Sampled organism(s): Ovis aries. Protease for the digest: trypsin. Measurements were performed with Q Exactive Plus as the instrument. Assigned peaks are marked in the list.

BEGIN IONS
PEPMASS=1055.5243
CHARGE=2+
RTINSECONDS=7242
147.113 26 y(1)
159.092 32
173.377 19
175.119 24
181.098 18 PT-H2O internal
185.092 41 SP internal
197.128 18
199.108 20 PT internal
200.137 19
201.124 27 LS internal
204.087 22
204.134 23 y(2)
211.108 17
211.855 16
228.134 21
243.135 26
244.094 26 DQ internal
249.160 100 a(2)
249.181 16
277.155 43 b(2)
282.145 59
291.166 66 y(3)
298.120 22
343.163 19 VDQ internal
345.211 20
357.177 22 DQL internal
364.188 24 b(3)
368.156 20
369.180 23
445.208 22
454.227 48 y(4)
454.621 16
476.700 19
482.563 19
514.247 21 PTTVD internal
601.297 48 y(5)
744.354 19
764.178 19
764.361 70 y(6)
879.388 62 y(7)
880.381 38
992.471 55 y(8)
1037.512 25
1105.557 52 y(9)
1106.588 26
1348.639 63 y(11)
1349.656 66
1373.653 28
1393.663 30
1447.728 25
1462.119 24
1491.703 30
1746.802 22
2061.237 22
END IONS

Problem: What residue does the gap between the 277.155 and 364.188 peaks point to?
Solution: Here the gap is 87.033, a match for serine (S) with its residue mass of 87.032.

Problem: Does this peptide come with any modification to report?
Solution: No, nothing to report.

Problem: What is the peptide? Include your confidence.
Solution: YLSPTTVDQLLDYFYSGK, high, 99%

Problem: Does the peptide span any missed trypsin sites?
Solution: Missed cleavages: none.

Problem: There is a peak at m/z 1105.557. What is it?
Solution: The peak at m/z 1105.557 comes from y(9), that is, the last 9 residues (LLDYFYSGK), charge 1+.